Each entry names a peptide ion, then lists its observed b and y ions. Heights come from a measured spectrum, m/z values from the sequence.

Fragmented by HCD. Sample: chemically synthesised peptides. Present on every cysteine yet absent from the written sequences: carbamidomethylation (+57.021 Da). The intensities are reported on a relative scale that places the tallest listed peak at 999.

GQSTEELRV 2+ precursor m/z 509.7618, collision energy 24
118.086 (19) <y1>,
186.087 (473) <b2>,
273.119 (94) <b3>,
274.187 (71) <y2>,
373.706 (8) <y6 2+>,
374.167 (13) <b4>,
387.271 (65) <y3>,
417.222 (33) <y7 2+>,
451.222 (41) <b8 2+>,
481.251 (96) <y8 2+>,
503.210 (11) <b5>,
516.314 (126) <y4>,
632.252 (8) <b6>,
645.357 (186) <y5>,
745.336 (9) <b7>,
746.404 (262) <y6>,
833.436 (999) <y7>,
901.437 (11) <b8>

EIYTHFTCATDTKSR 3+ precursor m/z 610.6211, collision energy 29
175.119 (18) <y1>,
195.627 (19) <y3 2+>,
243.134 (215) <b2>,
246.150 (374) <y4 2+>,
262.151 (96) <y2>,
303.664 (39) <y5 2+>,
354.188 (207) <y6 2+>,
389.706 (33) <y7 2+>,
390.246 (106) <y3>,
406.197 (29) <b3>,
469.722 (120) <y8 2+>,
491.294 (300) <y4>,
520.245 (128) <y9 2+>,
593.780 (302) <y10 2+>,
606.321 (362) <y5>,
662.309 (652) <y11 2+>,
707.368 (424) <y6>,
712.833 (525) <y12 2+>,
778.405 (218) <y7>,
794.365 (999) <y13 2+>,
850.907 (37) <y14 2+>,
938.436 (96) <y8>,
1039.484 (205) <y9>,
1186.552 (163) <y10>

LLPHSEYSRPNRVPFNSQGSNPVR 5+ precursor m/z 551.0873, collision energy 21
175.119 (41) <y1>,
186.124 (303) <y3 2+>,
227.175 (999) <b2>,
231.147 (22) <b4 2+>,
243.145 (103) <y4 2+>,
274.187 (32) <y2>,
286.661 (28) <y5 2+>,
315.172 (35) <y6 2+>,
371.240 (869) <y3>,
422.717 (18) <y8 2+>,
461.287 (17) <b4>,
485.283 (386) <y4>,
542.283 (48) <b9 2+>,
553.273 (19) <y10 2+>,
572.315 (79) <y5>,
598.653 (18) <b15 3+>,
629.337 (282) <y6>,
636.667 (126) <b16 3+>,
638.001 (12) <y17 3+>,
665.678 (267) <b17 3+>,
692.356 (36) <y18 3+>,
708.364 (200) <b18 3+>,
727.371 (389) <b19 3+>,
735.370 (26) <y19 3+>,
756.382 (262) <b20 3+>,
757.395 (95) <y7>,
764.381 (290) <y20 3+>,
794.396 (100) <b21 3+>,
810.067 (51) <y21 3+>,
834.932 (18) <y15 2+>,
842.418 (18) <y22 3+>

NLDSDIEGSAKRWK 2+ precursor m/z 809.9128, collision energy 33
147.113 (101) <y1>,
228.134 (818) <b2>,
333.192 (140) <y2>,
343.161 (290) <b3>,
416.743 (37) <y7 2+>,
430.193 (101) <b4>,
481.264 (52) <y8 2+>,
489.293 (255) <y3>,
537.806 (174) <y9 2+>,
545.220 (444) <b5>,
595.320 (72) <y10 2+>,
617.388 (141) <y4>,
638.836 (748) <y11 2+>,
643.820 (68) <b12 2+>,
658.304 (122) <b6>,
688.425 (151) <y5>,
696.349 (561) <y12 2+>,
736.860 (79) <b13 2+>,
752.891 (240) <y13 2+>,
775.457 (167) <y6>,
787.347 (58) <b7>,
832.479 (999) <y7>,
961.521 (985) <y8>,
1074.605 (515) <y9>,
1189.632 (281) <y10>,
1276.664 (492) <y11>,
1286.634 (83) <b12>,
1391.691 (729) <y12>

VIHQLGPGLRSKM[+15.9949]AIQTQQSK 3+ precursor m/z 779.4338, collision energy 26
147.113 (35) <y1>,
213.160 (40) <b2>,
234.145 (50) <y2>,
350.219 (440) <b3>,
478.277 (227) <b4>,
591.361 (227) <b5>,
648.383 (87) <b6>,
711.380 (68) <y12 2+>,
719.368 (56) <y6>,
767.922 (55) <y13 2+>,
809.466 (74) <b15 2+>,
844.959 (317) <y15 2+>,
873.470 (999) <y16 2+>,
930.012 (551) <y17 2+>,
988.049 (59) <b18 2+>,
994.041 (617) <y18 2+>,
1052.078 (57) <b19 2+>,
1062.571 (242) <y19 2+>

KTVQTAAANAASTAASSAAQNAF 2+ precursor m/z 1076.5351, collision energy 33
166.086 (277) <y1>,
230.150 (92) <b2>,
237.123 (374) <y2>,
329.218 (214) <b3>,
351.166 (502) <y3>,
457.277 (280) <b4>,
479.225 (430) <y4>,
514.280 (706) <b11 2+>,
550.262 (203) <y5>,
557.796 (177) <b12 2+>,
608.320 (216) <b13 2+>,
643.839 (425) <b14 2+>,
679.357 (622) <b15 2+>,
700.399 (999) <b7>,
708.331 (87) <y7>,
722.873 (249) <b16 2+>,
766.389 (84) <b17 2+>,
771.436 (954) <b8>,
795.363 (125) <y8>,
801.908 (62) <b18 2+>,
837.426 (73) <b19 2+>,
866.400 (113) <y9>,
885.479 (653) <b9>,
901.456 (118) <b20 2+>,
956.516 (846) <b10>,
958.477 (156) <b21 2+>,
993.996 (295) <b22 2+>,
1027.553 (862) <b11>,
1114.585 (342) <b12>,
1215.633 (245) <b13>,
1286.670 (295) <b14>,
1357.707 (367) <b15>,
1444.739 (118) <b16>,
1531.771 (60) <b17>

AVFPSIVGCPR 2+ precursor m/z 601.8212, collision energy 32
171.113 (253) <b2>,
175.119 (11) <y1>,
272.172 (53) <y2>,
294.650 (15) <y5 2+>,
318.181 (61) <b3>,
351.192 (7) <y6 2+>,
394.708 (2) <y7 2+>,
415.234 (7) <b4>,
432.202 (35) <y3>,
443.234 (654) <y8 2+>,
489.224 (405) <y4>,
516.768 (208) <y9 2+>,
588.292 (528) <y5>,
615.350 (9) <b6>,
701.376 (257) <y6>,
788.408 (482) <y7>,
885.461 (999) <y8>,
1032.530 (129) <y9>

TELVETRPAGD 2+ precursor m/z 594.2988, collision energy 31
134.045 (13) <y1>,
191.066 (14) <y2>,
231.098 (999) <b2>,
344.182 (392) <b3>,
359.156 (101) <y4>,
443.250 (30) <b4>,
479.254 (10) <y9 2+>,
515.257 (75) <y5>,
572.293 (13) <b5>,
616.305 (432) <y6>,
745.348 (976) <y7>,
829.441 (57) <b7>,
844.416 (815) <y8>,
957.500 (748) <y9>,
997.531 (7) <b9>,
1086.543 (24) <y10>

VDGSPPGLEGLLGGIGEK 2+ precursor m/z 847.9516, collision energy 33
147.113 (211) <y1>,
333.177 (228) <y3>,
359.156 (32) <b4>,
446.261 (73) <y4>,
456.209 (280) <b5>,
503.282 (81) <y5>,
560.304 (370) <y6>,
620.351 (251) <y13 2+>,
673.388 (230) <y7>,
723.367 (49) <b8>,
786.472 (40) <y8>,
798.417 (153) <y17 2+>,
843.493 (276) <y9>,
909.431 (47) <b10>,
972.536 (257) <y10>,
1022.515 (42) <b11>,
1085.620 (102) <y11>,
1135.599 (43) <b12>,
1142.642 (153) <y12>,
1239.694 (999) <y13>

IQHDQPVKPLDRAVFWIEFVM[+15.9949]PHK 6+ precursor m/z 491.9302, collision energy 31
147.113 (248) <y1>,
191.116 (122) <y3 2+>,
242.150 (193) <b2>,
284.172 (428) <y2>,
311.651 (55) <b5 2+>,
314.168 (112) <y5 2+>,
360.177 (76) <b6 2+>,
381.224 (999) <y3>,
387.702 (204) <y6 2+>,
409.711 (43) <b7 2+>,
452.223 (63) <y7 2+>,
494.236 (158) <b4>,
508.765 (62) <y8 2+>,
528.260 (302) <y4>,
533.298 (170) <b14 3+>,
582.321 (363) <b15 3+>,
622.294 (220) <b5>,
627.328 (443) <y5>,
636.341 (52) <b11 2+>,
644.348 (284) <b16 3+>,
710.384 (265) <y17 3+>,
714.391 (45) <b12 2+>,
743.406 (37) <y18 3+>,
749.910 (43) <b13 2+>,
774.397 (340) <y6>,
799.444 (370) <b14 2+>,
818.416 (171) <b7>,
872.978 (386) <b15 2+>,
902.472 (104) <y22 3+>,
903.439 (203) <y7>,
946.510 (58) <b8>,
952.498 (43) <y15 2+>,
966.018 (188) <b16 2+>,
1016.523 (48) <y8>